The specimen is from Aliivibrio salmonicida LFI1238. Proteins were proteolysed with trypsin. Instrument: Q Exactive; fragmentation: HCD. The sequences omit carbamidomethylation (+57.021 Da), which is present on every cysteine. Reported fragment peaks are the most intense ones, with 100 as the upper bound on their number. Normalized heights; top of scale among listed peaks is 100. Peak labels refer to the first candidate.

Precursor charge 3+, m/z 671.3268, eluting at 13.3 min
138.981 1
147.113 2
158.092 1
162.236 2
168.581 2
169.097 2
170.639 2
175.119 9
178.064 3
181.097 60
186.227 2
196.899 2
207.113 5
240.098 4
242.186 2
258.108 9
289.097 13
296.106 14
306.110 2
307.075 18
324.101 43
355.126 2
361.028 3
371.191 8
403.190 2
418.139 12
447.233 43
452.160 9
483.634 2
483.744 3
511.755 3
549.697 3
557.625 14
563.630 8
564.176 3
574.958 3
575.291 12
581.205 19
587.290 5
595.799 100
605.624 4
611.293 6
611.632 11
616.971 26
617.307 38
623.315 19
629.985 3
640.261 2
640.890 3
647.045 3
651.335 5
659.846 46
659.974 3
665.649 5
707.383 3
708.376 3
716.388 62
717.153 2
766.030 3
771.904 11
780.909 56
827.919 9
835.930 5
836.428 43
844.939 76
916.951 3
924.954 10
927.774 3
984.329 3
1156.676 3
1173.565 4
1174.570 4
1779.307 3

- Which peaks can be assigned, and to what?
  595.799 (y10^2+); 844.939 (y14^2+); 716.388 (y12^2+); 780.909 (y13^2+); 659.846 (y11^2+); 836.428 (y14-NH3^2+); 324.101 (b2); 447.233 (y7^2+); 617.307 (y15^3+ iso1); 616.971 (y15^3+); 623.315 (y5); 581.205 (b4); 296.106 (a2); 289.097 (internal-CQ); 418.139 (internal-CQE); 771.904 (y13-H2O^2+); 924.954 (y15^2+); 175.119 (y1); 258.108 (internal-QE); 452.160 (b3); 371.191 (internal-QEI); 563.630 (y14^3+); 835.930 (y14-H2O^2+); 651.335 (y11-NH3^2+); 587.290 (y10-NH3^2+); 665.649 (prec-NH3^3+); 240.098 (internal-QE-H2O); 1174.570 (y10-NH3 iso1); 1173.565 (y10-NH3); 707.383 (y12-H2O^2+); 511.755 (y8^2+); 564.176 (b4-NH3); 169.097 (internal-PA); 242.186 (internal-IK); 158.092 (y1-NH3)

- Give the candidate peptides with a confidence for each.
  YCQEIKPAENRPYTSR
ID confidence: very high
Could also be: n/a